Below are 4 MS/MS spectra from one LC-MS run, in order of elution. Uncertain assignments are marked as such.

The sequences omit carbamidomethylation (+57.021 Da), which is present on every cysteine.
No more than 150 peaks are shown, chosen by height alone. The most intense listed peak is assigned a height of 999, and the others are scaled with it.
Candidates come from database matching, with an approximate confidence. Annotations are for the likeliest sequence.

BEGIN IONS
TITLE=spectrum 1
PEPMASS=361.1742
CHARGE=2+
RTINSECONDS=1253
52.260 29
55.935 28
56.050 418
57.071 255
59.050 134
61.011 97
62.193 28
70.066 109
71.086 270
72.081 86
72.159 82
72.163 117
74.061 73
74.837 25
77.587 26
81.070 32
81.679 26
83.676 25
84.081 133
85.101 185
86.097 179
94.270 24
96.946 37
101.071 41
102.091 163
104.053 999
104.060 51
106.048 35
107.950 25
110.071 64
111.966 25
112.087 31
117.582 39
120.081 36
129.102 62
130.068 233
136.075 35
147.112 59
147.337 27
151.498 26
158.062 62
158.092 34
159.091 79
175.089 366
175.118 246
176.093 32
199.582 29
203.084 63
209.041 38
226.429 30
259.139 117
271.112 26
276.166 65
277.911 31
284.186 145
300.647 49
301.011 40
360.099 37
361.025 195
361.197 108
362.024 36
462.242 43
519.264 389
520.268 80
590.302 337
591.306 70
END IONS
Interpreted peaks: no assignments
Putative peptide: no peptide assigned

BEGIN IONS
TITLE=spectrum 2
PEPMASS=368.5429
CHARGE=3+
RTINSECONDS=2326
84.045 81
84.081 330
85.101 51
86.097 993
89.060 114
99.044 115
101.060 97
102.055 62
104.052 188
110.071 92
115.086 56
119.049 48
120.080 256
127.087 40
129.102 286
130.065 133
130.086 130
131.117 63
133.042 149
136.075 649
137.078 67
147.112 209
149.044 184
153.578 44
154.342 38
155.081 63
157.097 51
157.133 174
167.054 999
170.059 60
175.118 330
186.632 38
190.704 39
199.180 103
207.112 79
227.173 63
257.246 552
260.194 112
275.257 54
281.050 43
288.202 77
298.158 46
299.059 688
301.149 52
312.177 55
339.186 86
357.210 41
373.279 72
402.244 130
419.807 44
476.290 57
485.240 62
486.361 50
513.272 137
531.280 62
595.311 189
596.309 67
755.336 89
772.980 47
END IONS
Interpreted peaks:
84.045 → imm. E-H2O
84.081 → imm. K-NH3
86.097 → imm. L/I
102.055 → imm. E
120.080 → imm. F
175.118 → y1
288.202 → y2
402.244 → y3
476.290 → b4
513.272 → y4-H2O
531.280 → y4
Putative peptide: FKLSPENLR
Posterior probability: 80%
Other possibilities: none of these (20%)

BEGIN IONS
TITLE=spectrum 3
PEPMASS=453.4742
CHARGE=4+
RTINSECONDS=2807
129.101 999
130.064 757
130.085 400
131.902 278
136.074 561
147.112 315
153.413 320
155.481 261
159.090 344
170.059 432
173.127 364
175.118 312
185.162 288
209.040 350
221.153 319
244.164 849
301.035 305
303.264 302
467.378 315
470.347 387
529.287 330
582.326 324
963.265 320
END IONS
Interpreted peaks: no assignments
Putative peptide: no peptide assigned

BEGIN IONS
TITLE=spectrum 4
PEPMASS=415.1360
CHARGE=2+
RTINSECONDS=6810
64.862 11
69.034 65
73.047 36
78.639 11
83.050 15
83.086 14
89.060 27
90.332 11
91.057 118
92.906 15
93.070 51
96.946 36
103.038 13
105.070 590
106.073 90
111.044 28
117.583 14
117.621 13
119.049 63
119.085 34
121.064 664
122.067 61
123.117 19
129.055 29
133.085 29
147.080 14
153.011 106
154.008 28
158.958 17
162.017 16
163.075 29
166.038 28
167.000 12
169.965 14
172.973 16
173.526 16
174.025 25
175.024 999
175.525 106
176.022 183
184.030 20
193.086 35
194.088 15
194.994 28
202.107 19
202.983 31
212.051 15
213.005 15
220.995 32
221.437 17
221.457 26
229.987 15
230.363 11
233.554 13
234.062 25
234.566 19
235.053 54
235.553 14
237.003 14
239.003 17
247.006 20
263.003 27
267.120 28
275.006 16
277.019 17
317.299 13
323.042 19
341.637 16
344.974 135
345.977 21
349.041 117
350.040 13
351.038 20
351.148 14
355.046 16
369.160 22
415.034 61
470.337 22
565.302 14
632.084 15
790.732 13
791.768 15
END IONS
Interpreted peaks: no assignments
Putative peptide: no peptide assigned

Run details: The sample under study is from Nitrospira moscoviensis. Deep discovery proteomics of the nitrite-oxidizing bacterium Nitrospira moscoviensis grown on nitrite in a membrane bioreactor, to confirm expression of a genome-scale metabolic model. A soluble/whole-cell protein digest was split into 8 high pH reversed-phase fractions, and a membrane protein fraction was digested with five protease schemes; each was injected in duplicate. The protein sample was treated with trypsin for digestion. For these measurements the instrument was Q Exactive.